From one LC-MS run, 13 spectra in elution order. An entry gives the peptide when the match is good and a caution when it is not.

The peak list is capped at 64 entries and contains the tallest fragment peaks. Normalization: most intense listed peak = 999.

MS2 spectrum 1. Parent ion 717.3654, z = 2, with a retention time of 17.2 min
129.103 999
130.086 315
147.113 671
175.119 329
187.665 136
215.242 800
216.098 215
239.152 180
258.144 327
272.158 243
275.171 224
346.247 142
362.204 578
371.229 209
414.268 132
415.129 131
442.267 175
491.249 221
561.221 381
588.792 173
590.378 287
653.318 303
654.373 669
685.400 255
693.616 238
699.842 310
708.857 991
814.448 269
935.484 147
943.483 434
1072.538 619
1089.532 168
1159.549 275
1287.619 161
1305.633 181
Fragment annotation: y1-H2O at 129.103, y1-NH3 at 130.086, y1 at 147.113, int(SQ) at 216.098, y2-NH3 at 258.144, b3 at 272.158, y2 at 275.171, y3 at 362.204, y4 at 491.249, b6 at 685.400, p-NH3 2+ at 708.857, b7 at 814.448, b8 at 943.483, b9 at 1072.538, b10 at 1159.549, b11 at 1287.619
Candidate: ASLREKEEESQK, 99%

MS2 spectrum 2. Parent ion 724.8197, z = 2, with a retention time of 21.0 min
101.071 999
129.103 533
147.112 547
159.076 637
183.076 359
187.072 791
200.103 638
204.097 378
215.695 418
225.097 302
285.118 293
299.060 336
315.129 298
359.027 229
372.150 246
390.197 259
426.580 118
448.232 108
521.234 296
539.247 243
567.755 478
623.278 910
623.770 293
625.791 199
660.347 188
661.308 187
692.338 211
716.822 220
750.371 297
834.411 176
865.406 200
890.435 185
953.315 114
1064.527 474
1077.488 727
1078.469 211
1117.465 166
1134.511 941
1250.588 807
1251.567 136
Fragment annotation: Q immonium at 101.071, y1-H2O at 129.103, y1 at 147.112, a2 at 159.076, b2 at 187.072, int(AQ) at 200.103, b3 at 315.129, b4 at 372.150, y3 at 390.197, y4 at 521.234, y9 2+ at 539.247, y10 2+ at 567.755, y11-NH3 2+ at 623.278, y6 at 750.371, y7 at 865.406, y9 at 1077.488, y10 at 1134.511
Candidate: DAQGPDDTKMNEK, 99%

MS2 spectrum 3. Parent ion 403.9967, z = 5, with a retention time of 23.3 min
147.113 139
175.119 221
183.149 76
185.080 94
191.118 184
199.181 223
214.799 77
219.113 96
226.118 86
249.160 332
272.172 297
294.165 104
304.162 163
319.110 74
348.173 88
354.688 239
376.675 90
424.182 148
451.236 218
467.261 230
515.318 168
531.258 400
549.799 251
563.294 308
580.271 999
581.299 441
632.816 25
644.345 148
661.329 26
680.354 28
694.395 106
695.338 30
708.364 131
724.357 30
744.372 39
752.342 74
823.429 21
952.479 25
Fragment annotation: y1 at 175.119, b2 at 294.165, b7 2+ at 376.675, y8 2+ at 451.236, y11 2+ at 632.816, y12 2+ at 661.329, y14-H2O 2+ at 724.357, b7 at 752.342
Candidate: RHEQSGGPEHGPDRGPFR, 90%

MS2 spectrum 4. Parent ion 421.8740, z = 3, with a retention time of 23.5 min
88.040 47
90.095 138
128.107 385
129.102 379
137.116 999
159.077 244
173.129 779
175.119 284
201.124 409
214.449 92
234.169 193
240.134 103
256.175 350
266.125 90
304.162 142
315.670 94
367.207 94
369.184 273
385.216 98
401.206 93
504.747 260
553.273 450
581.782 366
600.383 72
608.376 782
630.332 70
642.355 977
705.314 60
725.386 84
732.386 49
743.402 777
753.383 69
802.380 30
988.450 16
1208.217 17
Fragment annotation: b2 at 159.077, y1 at 175.119, y2 at 304.162, y9 3+ at 369.184, y8 2+ at 504.747, y9 2+ at 553.273, y10 2+ at 581.782, y6 at 705.314
Candidate: TGPFRGSQEER, 99%

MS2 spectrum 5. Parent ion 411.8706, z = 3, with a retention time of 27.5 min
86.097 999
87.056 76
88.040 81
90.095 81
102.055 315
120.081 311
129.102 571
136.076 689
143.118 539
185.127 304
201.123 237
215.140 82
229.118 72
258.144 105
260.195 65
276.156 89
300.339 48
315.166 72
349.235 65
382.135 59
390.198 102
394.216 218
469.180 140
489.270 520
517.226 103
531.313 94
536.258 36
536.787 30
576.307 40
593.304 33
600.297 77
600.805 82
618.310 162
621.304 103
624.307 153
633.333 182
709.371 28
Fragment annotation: N immonium at 87.056, D immonium at 88.040, E immonium at 102.055, a2 at 129.102, y2-H2O at 258.144, y2 at 276.156, b4 at 315.166, y3 at 390.198, y4 at 489.270, b6 at 517.226, y5-H2O at 600.297, y5 at 618.310
Candidate: VGGTSDVEVNEK, 99%

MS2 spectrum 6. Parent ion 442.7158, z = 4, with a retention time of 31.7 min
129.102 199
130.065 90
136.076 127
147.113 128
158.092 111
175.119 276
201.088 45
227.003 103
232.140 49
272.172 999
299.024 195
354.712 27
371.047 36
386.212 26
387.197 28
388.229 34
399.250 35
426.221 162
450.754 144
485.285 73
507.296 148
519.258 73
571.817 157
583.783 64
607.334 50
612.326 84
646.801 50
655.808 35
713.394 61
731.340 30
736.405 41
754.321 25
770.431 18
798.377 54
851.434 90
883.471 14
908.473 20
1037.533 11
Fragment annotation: y1-NH3 at 158.092, y1 at 175.119, y2 at 272.172, y3 at 387.197, b7 2+ at 426.221, b8 2+ at 519.258, b9 2+ at 583.783, b11-H2O 2+ at 646.801, b11 2+ at 655.808, y7 at 731.340, b6 at 736.405, b7 at 851.434
Candidate: LVRETHDWESGADPR, 99%

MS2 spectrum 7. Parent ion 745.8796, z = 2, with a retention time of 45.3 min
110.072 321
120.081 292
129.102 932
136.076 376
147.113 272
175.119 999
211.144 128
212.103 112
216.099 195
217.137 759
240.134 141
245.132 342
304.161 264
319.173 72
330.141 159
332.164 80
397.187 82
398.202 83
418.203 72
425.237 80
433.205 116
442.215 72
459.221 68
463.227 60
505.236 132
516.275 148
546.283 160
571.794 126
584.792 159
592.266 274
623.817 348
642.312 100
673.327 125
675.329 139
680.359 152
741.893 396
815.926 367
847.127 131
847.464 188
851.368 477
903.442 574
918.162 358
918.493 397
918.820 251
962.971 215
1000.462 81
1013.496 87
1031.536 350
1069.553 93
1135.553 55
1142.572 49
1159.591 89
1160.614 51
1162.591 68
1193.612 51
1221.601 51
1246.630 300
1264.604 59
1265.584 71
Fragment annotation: y1 at 175.119, a2 at 217.137, b2 at 245.132, y2 at 304.161, b3 at 332.164, y3 at 433.205, b4-H2O at 442.215, int(SQKD) at 459.221, y8 2+ at 516.275, y4 at 546.283, y10 2+ at 623.817, y5 at 675.329, y11 2+ at 680.359, y7 at 903.442, y8 at 1031.536, y9-NH3 at 1142.572, y9 at 1159.591, y10 at 1246.630
Candidate: MLSQKDLEIEER, 99%

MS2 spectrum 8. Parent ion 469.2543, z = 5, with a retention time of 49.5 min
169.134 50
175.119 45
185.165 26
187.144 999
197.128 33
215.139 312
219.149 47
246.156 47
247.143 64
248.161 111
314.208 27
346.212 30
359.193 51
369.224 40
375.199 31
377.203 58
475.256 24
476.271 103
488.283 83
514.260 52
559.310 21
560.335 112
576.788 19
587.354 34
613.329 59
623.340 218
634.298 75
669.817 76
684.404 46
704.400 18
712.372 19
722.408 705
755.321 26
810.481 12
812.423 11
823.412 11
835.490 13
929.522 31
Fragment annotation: y1 at 175.119, y2 at 246.156, y3 at 375.199, y4 at 488.283, y5 at 587.354, y6 at 684.404
Candidate: QALHSGQNHLKEMAIPVLEAR, 90%
Looks chimeric with: TIVFVETK, charge 2, m/z 468.77; its peaks: b2 at 215.139, y2 at 248.161, b3 at 314.208, y3 at 377.203, y4 at 476.271, y5 at 623.340, y6 at 722.408, y7 at 835.490

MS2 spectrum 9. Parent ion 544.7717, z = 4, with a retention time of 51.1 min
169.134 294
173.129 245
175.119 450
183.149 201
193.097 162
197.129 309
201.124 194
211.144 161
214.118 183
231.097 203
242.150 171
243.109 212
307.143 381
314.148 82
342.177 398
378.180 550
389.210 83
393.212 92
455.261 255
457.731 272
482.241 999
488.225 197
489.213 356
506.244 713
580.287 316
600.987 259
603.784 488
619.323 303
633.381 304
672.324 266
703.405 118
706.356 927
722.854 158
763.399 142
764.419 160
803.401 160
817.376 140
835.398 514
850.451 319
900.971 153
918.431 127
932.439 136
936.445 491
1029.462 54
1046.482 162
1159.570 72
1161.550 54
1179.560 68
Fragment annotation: y1 at 175.119, y10 2+ at 580.287, y7 at 803.401, b8 at 918.431, y8 at 932.439, y9-NH3 at 1029.462, y9 at 1046.482, y10 at 1159.570
Candidate: NYNGVEIQVLNEQEGEKGR, 90%

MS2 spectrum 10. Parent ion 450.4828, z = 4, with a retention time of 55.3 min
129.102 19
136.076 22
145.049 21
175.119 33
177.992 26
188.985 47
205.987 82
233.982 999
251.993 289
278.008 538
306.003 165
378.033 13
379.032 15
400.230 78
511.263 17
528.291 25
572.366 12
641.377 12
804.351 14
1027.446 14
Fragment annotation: Y immonium at 136.076, y1 at 175.119, y3 at 400.230, y4-NH3 at 511.263, y4 at 528.291, y5 at 641.377, b7 at 804.351, b10-H2O at 1027.446
Candidate: DYTSHLSPGSIIQPQR, 90%

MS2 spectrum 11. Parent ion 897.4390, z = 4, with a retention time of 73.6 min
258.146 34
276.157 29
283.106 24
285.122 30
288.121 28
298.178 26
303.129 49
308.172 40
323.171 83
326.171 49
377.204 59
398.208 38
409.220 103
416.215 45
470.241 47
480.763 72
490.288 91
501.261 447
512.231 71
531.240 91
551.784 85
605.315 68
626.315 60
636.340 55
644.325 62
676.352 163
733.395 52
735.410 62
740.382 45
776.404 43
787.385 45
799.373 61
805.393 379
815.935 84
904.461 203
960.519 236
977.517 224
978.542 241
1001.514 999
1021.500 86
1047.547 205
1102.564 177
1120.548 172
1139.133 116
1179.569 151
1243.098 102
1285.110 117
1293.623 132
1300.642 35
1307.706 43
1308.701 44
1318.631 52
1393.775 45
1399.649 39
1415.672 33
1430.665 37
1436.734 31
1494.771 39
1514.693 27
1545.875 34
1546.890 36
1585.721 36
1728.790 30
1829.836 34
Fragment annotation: y2-H2O at 258.146, y2 at 276.157, int(SNT-H2O) at 285.122, int(TPV) at 298.178, int(SNT) at 303.129, int(PVE) at 326.171, y3 at 377.204, int(ISNT) at 416.215, y4 at 490.288, y9 2+ at 501.261, b5 at 531.240, y10 2+ at 551.784, y5 at 605.315, b6-H2O at 626.315, b6 at 644.325, y6 at 676.352, b7-NH3 at 740.382, y7-H2O at 787.385, y7 at 805.393, y8 at 904.461, y10 at 1102.564, b22 2+ at 1243.098, b23-NH3 2+ at 1285.110, b23 2+ at 1293.623, y12 at 1318.631, y25 2+ at 1415.672, y13-NH3 at 1430.665
Candidate: DISNTLIMLADKHAKETEEESETPVEADLTEK, 90%

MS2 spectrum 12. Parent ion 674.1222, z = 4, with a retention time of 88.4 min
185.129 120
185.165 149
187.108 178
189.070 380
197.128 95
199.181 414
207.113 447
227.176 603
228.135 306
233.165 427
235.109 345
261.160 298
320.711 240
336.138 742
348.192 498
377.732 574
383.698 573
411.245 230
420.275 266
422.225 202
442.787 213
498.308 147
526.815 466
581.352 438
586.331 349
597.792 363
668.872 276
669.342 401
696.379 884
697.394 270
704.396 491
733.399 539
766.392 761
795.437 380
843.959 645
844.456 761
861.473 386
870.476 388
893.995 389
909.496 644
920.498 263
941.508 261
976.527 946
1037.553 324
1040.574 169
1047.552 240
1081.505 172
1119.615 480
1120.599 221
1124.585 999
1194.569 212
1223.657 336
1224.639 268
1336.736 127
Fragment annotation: a2 at 199.181, b2 at 227.176, y6 2+ at 383.698, y5 at 669.342, y6 at 766.392, y7-H2O at 861.473, y8 at 976.527, y9 at 1047.552
Candidate: LLLPGTGSRDPPSELLAPLPPYFSR, 60%; alternatively none of these, 40%
Looks chimeric with: MGFLSFLVSQNVDGLHVR, charge 3, m/z 673.69; its peaks: b2 at 189.070, b3 at 336.138, y3 at 411.245, y5 at 581.352, y6 at 696.379, y8 at 909.496, y9 at 1037.553, y10 at 1124.585, y11 at 1223.657, y12 at 1336.736

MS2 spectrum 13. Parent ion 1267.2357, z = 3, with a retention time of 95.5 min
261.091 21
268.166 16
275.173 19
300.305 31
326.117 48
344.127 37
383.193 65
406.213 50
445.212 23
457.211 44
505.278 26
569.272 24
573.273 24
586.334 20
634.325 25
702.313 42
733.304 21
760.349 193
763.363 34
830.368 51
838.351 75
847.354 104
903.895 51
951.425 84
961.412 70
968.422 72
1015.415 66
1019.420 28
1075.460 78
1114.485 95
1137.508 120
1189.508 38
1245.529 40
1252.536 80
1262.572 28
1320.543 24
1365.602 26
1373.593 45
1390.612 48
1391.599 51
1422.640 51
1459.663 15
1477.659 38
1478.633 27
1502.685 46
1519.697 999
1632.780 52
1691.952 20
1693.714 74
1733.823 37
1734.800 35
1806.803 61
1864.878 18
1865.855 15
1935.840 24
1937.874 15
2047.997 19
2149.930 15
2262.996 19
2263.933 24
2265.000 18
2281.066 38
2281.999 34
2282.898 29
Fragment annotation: int(ME) at 261.091, int(IPG) at 268.166, y2 at 275.173, int(PGLD) at 383.193, y3 at 406.213, b4 at 445.212, y4 at 505.278, int(PGLDW) at 569.272, b5 at 573.273, y5 at 634.325, b6 at 702.313, y13 2+ at 760.349, y6 at 763.363, b7 at 830.368, b15-H2O 2+ at 838.351, b15 2+ at 847.354, b16 2+ at 903.895, y8 at 951.425, b8 at 961.412, b17 2+ at 968.422, b19-H2O 2+ at 1075.460, y9 at 1137.508, b21 2+ at 1189.508, y10 at 1252.536, y11 at 1365.602, b12-NH3 at 1373.593, b12 at 1390.612, y12 at 1422.640, b13 at 1477.659, y13-NH3 at 1502.685, y13 at 1519.697, y14 at 1632.780, b15 at 1693.714, y15 at 1733.823, b16 at 1806.803, y16 at 1864.878, b17 at 1935.840, b19-H2O at 2149.930, b20-H2O at 2262.996, b20-NH3 at 2263.933
Candidate: LAMEQEQMGKDESSEIEMTIPGLDWGMEEVMQK, 99%

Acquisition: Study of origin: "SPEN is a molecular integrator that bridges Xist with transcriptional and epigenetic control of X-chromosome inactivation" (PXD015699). The sample originates from Mus musculus. The study asks how the Xist-binding protein SPEN mediates gene silencing during X-chromosome loss of activity in mouse embryos and embryonic stem cells. Proteomics after GFP-trap pull-down from nuclear extracts was used to identify protein partners of SPEN's SPOC domain. Sample conditions: material: nuclear extract; extract: GFP-trap immunoprecipitate. Cleaved with trypsin. Fragment spectra were generated by HCD and measured on Q Exactive HF-X.